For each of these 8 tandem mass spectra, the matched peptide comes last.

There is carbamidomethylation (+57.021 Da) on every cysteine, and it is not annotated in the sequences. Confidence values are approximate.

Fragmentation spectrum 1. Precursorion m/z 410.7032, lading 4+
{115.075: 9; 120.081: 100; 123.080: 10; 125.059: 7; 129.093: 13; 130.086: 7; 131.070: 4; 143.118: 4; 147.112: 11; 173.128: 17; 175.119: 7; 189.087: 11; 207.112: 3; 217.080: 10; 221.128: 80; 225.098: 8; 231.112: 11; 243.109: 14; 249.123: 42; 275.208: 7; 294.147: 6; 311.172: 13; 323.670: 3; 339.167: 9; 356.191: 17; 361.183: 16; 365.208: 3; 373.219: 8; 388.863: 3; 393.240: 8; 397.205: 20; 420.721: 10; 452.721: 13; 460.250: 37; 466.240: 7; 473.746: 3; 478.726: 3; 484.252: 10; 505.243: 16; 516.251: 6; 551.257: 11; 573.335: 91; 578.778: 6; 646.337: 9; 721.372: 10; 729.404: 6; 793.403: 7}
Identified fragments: 147.11 y1; 275.21 y2; 646.34 y5; 323.67 y5^2+; 793.40 y6; 397.21 y6^2+; 505.24 y8^2+; 578.78 y9^2+; 243.11 b2; 356.19 b3; 484.25 b4; 130.09 y1-17; 729.40 y6-64; 365.21 y6-64^2+; 452.72 y7-18^2+; 225.10 b2-18; 339.17 b3-17; 466.24 b4-18; 120.08 imm(F)
Peptide: QNIQFSEFSM[Oxidation]HKK
Probability correct: 99%
Elemental formula: C72H110N20O22S; Error: +0.8 ppm; Share of listed intensity explained: 38%

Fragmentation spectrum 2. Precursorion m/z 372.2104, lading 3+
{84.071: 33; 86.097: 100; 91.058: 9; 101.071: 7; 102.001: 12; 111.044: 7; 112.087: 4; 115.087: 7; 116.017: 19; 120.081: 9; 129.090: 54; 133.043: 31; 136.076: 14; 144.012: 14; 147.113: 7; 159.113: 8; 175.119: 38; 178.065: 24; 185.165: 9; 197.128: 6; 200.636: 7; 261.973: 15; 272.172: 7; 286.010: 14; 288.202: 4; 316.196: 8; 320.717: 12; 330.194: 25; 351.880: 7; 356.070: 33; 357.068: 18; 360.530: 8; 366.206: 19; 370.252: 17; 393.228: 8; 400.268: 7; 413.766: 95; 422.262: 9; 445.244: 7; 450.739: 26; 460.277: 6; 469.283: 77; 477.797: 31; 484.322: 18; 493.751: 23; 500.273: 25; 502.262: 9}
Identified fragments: 175.12 y1; 288.20 y2; 484.32 y4; 320.72 y5^2+; 370.25 y6^2+; 413.77 y7^2+; 477.80 y8^2+; 469.28 y8-17^2+; 133.04 a1; 366.21 p-18^3+; 197.13 int(PV); 86.10 imm(L/I); 101.07 imm(Q); 112.09 imm(R-17)
Peptide: CQSVRPVLR
Probability correct: 99%
Elemental formula: C46H83N17O13S; Error: +1.5 ppm; Share of listed intensity explained: 49%

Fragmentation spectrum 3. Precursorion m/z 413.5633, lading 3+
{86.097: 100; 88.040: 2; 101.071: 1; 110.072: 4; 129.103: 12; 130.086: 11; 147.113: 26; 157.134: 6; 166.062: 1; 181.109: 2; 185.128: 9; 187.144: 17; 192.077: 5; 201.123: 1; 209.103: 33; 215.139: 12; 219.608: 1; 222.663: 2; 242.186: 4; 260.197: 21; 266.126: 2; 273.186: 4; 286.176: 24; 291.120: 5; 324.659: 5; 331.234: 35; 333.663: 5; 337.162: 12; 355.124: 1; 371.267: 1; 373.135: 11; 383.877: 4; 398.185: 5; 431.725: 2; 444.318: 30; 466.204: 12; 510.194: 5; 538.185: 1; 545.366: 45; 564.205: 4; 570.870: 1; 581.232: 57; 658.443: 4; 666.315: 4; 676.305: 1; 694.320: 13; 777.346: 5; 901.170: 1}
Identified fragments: 147.11 y1; 260.20 y2; 331.23 y3; 444.32 y4; 222.66 y4^2+; 545.37 y5; 273.19 y5^2+; 209.10 b2; 337.16 b3; 466.20 b4; 581.23 b5; 291.12 b5^2+; 694.32 b6; 398.19 b7^2+; 129.10 y1-18; 130.09 y1-17; 242.19 y2-18; 564.21 b5-17; 676.31 b6-18; 777.35 b7-18; 181.11 a2; 157.13 int(LA-28); 185.13 int(LA); 187.14 int(IT-28); 215.14 int(IT); 266.13 int(HQ); 286.18 int(TLA); 355.12 int(QED-18); 373.14 int(QED); 510.19 int(HQED); 86.10 imm(L/I); 88.04 imm(D); 101.07 imm(Q); 110.07 imm(H)
Peptide: AHQEDITLALK
Probability correct: 99%
Elemental formula: C54H91N15O18; Error: +1.1 ppm; Share of listed intensity explained: 93%

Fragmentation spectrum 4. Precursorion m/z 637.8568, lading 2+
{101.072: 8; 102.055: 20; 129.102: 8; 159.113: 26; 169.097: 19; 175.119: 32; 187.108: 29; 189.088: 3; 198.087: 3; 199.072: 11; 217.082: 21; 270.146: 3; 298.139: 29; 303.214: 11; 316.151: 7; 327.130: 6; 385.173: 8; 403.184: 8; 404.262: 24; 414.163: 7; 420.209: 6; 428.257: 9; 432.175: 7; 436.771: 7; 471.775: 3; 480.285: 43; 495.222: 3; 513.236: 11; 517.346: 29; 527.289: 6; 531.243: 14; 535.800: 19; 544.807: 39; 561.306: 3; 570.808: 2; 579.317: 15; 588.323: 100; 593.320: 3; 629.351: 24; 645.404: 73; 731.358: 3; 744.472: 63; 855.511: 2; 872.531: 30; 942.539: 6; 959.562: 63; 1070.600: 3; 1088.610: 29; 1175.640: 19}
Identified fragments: 175.12 y1; 303.21 y2; 404.26 y3; 517.35 y4; 645.40 y5; 744.47 y6; 872.53 y7; 436.77 y7^2+; 959.56 y8; 480.29 y8^2+; 1088.61 y9; 544.81 y9^2+; 1175.64 y10; 588.32 y10^2+; 187.11 b2; 316.15 b3; 403.18 b4; 531.24 b5; 855.51 y7-17; 428.26 y7-17^2+; 942.54 y8-17; 471.78 y8-17^2+; 1070.60 y9-18; 535.80 y9-18^2+; 579.32 y10-18^2+; 169.10 b2-18; 298.14 b3-18; 385.17 b4-18; 513.24 b5-18; 159.11 a2; 189.09 int(SE-28); 199.07 int(SE-18); 217.08 int(SE); 432.18 int(SESQ); 101.07 imm(Q); 102.06 imm(E)
Peptide: VSESQVQLTKR
Probability correct: 99%
Elemental formula: C53H95N17O19; Error: +0.0 ppm; Share of listed intensity explained: 92%

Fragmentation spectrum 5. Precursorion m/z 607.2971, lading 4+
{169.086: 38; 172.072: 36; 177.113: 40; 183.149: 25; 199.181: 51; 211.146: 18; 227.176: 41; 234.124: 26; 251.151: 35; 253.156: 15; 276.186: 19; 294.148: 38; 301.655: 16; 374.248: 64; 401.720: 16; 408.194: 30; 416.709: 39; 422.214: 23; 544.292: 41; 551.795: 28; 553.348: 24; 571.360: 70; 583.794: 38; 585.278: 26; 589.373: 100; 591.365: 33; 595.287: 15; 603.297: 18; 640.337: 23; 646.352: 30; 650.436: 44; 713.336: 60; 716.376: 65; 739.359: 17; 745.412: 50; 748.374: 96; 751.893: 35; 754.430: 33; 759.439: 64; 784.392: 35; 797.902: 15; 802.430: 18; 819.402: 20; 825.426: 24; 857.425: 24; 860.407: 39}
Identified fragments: 294.15 y2; 544.29 y4; 754.43 y6; 583.79 y9^2+; 640.34 y10^2+; 748.37 y12^2+; 857.43 y14^2+; 172.07 b2; 422.21 b4; 585.28 b5; 713.34 b6; 860.41 b7; 551.80 y9-64^2+; 716.38 y12-64^2+; 825.43 y14-64^2+
Peptide: GNLHYQFASELHQM[Oxidation]PIHLM[Oxidation]K
Probability correct: 99%
Elemental formula: C108H164N30O30S2; Error: -3.2 ppm; Share of listed intensity explained: 36%

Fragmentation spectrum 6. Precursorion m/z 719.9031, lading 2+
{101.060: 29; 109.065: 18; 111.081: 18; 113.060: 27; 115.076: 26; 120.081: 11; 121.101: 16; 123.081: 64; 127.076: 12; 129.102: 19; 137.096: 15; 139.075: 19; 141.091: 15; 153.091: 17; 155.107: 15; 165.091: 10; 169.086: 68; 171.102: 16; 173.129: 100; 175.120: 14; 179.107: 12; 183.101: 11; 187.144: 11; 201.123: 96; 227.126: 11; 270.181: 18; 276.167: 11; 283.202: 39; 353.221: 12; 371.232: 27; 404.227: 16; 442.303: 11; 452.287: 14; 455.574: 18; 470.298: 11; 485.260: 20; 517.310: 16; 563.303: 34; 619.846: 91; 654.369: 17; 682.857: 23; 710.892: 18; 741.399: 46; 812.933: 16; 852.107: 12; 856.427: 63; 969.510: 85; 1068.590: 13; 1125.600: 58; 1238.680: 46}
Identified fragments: 175.12 y1; 276.17 y2; 404.23 y3; 517.31 y4; 654.37 y5; 741.40 y6; 856.43 y7; 969.51 y8; 485.26 y8^2+; 1068.59 y9; 1125.60 y10; 563.30 y10^2+; 1238.68 y11; 619.85 y11^2+; 201.12 b2; 371.23 b4; 470.30 b5; 353.22 b4-18; 452.29 b5-18; 173.13 a2; 442.30 a5; 710.89 p-18^2+; 270.18 int(VLG)
Peptide: TVLGVLDSHLQTR
Probability correct: 99%
Elemental formula: C62H107N19O20; Error: -1.6 ppm; Share of listed intensity explained: 60%

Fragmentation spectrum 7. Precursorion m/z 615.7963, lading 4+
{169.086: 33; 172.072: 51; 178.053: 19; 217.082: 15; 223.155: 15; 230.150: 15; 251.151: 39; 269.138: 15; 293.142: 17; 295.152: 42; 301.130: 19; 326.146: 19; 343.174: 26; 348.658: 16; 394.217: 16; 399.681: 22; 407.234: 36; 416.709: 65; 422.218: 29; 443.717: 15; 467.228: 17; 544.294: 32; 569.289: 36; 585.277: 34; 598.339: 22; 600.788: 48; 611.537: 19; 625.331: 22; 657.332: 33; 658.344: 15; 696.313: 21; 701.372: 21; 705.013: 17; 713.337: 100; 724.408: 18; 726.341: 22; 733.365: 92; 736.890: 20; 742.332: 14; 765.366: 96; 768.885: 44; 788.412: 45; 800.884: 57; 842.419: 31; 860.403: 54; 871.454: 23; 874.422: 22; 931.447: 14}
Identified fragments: 407.23 y3; 544.29 y4; 788.41 y6; 600.79 y9^2+; 657.33 y10^2+; 765.37 y12^2+; 800.88 y13^2+; 874.42 y14^2+; 172.07 b2; 422.22 b4; 585.28 b5; 293.14 b5^2+; 713.34 b6; 860.40 b7; 931.45 b8; 230.15 y2-64; 871.45 y7-64; 625.33 y10-64^2+; 733.37 y12-64^2+; 768.89 y13-64^2+; 842.42 y14-64^2+; 696.31 b6-17; 348.66 b6-17^2+; 611.54 p-17^4+; 217.08 int(SE); 223.16 int(LH-28); 251.15 int(LH); 301.13 int(HY); 467.23 int(SELH)
Peptide: GNLHYQFASELHQM[Oxidation]PFHLM[Oxidation]K
Probability correct: 99%
Elemental formula: C111H162N30O30S2; Error: +1.9 ppm; Share of listed intensity explained: 70%; Protein: Vitellogenin-A1 (LOC108714181, A0A1L8GLM1)

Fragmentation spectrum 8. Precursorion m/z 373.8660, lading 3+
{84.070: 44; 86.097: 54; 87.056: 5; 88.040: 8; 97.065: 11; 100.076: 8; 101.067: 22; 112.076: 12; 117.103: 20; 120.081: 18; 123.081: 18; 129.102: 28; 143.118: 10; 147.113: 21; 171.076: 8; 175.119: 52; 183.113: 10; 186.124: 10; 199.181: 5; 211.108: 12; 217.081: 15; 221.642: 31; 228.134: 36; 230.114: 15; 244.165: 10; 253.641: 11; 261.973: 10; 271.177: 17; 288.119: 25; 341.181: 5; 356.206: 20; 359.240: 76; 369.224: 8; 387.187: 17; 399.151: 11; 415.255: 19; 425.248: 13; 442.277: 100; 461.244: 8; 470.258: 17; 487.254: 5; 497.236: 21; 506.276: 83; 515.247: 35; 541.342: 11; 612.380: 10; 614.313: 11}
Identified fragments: 175.12 y1; 359.24 y3; 506.28 y4; 253.64 y4^2+; 228.13 b2; 515.25 b5; 614.31 b6; 271.18 y2-17; 442.28 y4-64; 221.64 y4-64^2+; 541.34 y5-64; 612.38 y6-64; 211.11 b2-17; 497.24 b5-18; 487.25 a5; 217.08 int(TD); 230.11 int(QT); 288.12 int(TDA); 387.19 int(TDAV); 86.10 imm(L/I); 88.04 imm(D)
Peptide: VQTDAVM[Oxidation]ALR
Probability correct: 99%
Elemental formula: C46H82N14O16S; Error: +0.7 ppm; Share of listed intensity explained: 64%

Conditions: Biological source: Xenopus laevis. The proteins underwent trypsin digestion. These spectra were measured on Q Exactive.